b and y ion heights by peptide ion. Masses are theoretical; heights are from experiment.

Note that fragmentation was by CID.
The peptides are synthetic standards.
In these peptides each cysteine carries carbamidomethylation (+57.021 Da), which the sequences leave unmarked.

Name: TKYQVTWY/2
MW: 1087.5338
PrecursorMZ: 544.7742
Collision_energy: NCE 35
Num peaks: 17
182.081 256 y1
230.150 338 b2
261.140 8 b4 2+
361.198 4 b6 2+
368.160 486 y2
393.213 62 b3
454.237 369 b7 2+
469.208 665 y3
494.250 17 y7 2+
521.272 413 b4
568.277 337 y4
620.340 999 b5
696.335 61 y5
721.388 510 b6
859.398 739 y6
907.467 745 b7
987.493 9 y7

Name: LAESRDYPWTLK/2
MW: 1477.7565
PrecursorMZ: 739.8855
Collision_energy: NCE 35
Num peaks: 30
260.197 108 y2
314.171 10 b3
336.669 3 b6 2+
361.245 157 y3
401.203 21 b4
404.224 12 y6 2+
418.201 20 b7 2+
466.727 55 b8 2+
539.788 21 y8 2+
547.324 65 y4
557.304 71 b5
559.767 52 b9 2+
583.304 798 y9 2+
610.291 160 b10 2+
644.377 420 y5
647.825 108 y10 2+
666.833 151 b11 2+
672.331 999 b6
683.344 116 y11 2+
807.440 723 y6
835.394 586 b7
922.467 79 y7
932.447 59 b8
1078.568 14 y8
1118.526 349 b9
1165.600 38 y9
1219.574 361 b10
1294.643 21 y10
1332.658 368 b11
1365.680 6 y11

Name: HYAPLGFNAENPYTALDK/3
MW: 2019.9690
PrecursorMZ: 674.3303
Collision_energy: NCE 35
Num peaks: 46
262.140 140 y2
274.158 1 y5 2+
291.655 3 b5 2+
301.130 22 b2
320.166 13 b6 2+
355.690 3 y6 2+
372.167 92 b3
375.224 131 y3
393.700 125 b7 2+
404.216 175 y7 2+
446.261 111 y4
450.722 157 b8 2+
461.237 135 y8 2+
469.219 7 b4
486.240 999 b9 2+
525.759 120 y9 2+
547.309 131 y5
550.762 462 b10 2+
561.277 111 y10 2+
582.303 172 b5
607.783 301 b11 2+
618.299 191 y11 2+
639.325 283 b6
656.309 273 b12 2+
691.833 23 y12 2+
710.372 261 y6
720.344 27 y13 2+
737.841 69 b13 2+
776.886 8 y14 2+
786.393 303 b7
788.365 193 b14 2+
807.425 643 y7
823.884 176 b15 2+
825.412 38 y15 2+
860.931 25 y16 2+
880.426 509 b16 2+
900.436 162 b8
921.468 647 y8
937.939 139 b17 2+
971.473 122 b9
1050.510 341 y9
1100.516 79 b10
1121.547 97 y10
1214.559 53 b11
1235.590 40 y11
1474.675 1 b13

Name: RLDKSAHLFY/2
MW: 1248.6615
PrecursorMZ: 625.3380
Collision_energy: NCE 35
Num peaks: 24
182.081 13 y1
270.192 8 b2
329.150 46 y2
336.195 3 b6 2+
369.184 6 y6 2+
385.219 92 b3
404.725 88 b7 2+
433.232 4 y7 2+
442.234 12 y3
461.267 555 b8 2+
513.314 22 b4
534.801 999 b9 2+
547.287 8 y9 2+
579.293 45 y4
600.346 14 b5
650.330 7 y5
671.383 45 b6
737.362 9 y6
808.442 100 b7
865.457 52 y7
921.526 81 b8
980.484 7 y8
1068.595 25 b9
1093.568 5 y9